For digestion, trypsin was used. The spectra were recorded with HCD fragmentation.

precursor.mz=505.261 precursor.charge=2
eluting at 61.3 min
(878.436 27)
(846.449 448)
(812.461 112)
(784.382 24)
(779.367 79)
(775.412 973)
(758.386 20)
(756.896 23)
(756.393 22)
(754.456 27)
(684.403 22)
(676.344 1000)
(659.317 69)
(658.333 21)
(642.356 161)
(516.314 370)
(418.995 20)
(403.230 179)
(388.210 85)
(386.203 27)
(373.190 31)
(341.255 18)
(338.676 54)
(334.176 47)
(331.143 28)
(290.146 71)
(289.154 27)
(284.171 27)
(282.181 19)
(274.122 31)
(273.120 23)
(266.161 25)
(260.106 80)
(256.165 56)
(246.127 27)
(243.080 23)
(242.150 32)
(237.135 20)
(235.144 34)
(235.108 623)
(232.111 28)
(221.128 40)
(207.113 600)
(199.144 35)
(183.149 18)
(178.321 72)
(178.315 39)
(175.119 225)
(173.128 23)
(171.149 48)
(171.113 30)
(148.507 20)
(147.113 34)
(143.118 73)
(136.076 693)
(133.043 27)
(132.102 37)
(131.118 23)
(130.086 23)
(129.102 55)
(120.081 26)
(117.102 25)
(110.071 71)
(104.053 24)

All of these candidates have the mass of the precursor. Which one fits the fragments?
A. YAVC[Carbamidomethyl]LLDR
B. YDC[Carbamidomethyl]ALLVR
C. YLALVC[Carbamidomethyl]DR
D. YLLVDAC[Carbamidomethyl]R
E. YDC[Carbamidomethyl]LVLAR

Candidate A: YAVC[Carbamidomethyl]LLDR.

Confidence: near certain
Identified fragments: y1 175.119 | y2 290.146 | y3 403.230 | y4 516.314 | y5 676.344 | y5^2 338.676 | y6 775.412 | y6^2 388.210 | y7 846.449 | b2 235.108 | b3 334.176 | y2-NH3 273.120 | y3-NH3 386.203 | y5-H2O 658.333 | y5-NH3 659.317 | y6-NH3 758.386 | a2 207.113 | int. AV-CO 143.118 | int. AV 171.113 | int. VC[Carbamidomethyl]-CO 232.111 | int. C[Carbamidomethyl]L-CO 246.127 | int. VC[Carbamidomethyl] 260.106 | int. C[Carbamidomethyl]L 274.122 | int. AVC[Carbamidomethyl] 331.143 | int. VC[Carbamidomethyl]L 373.190 | Imm-C(cam) 133.043 | Imm-Y 136.076